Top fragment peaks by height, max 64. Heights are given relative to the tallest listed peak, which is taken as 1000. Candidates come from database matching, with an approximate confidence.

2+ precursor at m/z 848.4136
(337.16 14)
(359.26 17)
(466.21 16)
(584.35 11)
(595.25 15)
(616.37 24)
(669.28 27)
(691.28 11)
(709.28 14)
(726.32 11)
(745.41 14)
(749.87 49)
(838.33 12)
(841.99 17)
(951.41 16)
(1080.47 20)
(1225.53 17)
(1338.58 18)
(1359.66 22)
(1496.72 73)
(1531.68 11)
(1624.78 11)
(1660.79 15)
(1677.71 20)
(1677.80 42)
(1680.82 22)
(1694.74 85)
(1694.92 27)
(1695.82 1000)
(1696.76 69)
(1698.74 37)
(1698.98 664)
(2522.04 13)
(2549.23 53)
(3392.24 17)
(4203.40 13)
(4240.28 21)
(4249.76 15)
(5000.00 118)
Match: AQHEENELEEQLVK, 90%
Formula: C71H114N20O28
Matched intensity: 49%
Residues whose order the peaks leave open: E10-Q11, L12-K14
Assignments: 337.16 is b3 | 359.26 is y3 | 466.21 is b4 | 595.25 is b5 | 616.37 is y5 | 669.28 is b11++ | 691.28 is b6-H2O | 709.28 is b6 | 745.41 is y6 | 838.33 is b7 | 951.41 is b8 | 1080.47 is b9 | 1359.66 is y11 | 1496.72 is y12 | 1531.68 is b13-H2O | 1624.78 is y13 | 1695.82 is prec

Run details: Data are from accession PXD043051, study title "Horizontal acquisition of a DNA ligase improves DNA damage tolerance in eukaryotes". Sample from Adineta vaga. Protein cleavage by trypsin. Acquisition was done on timsTOF Pro.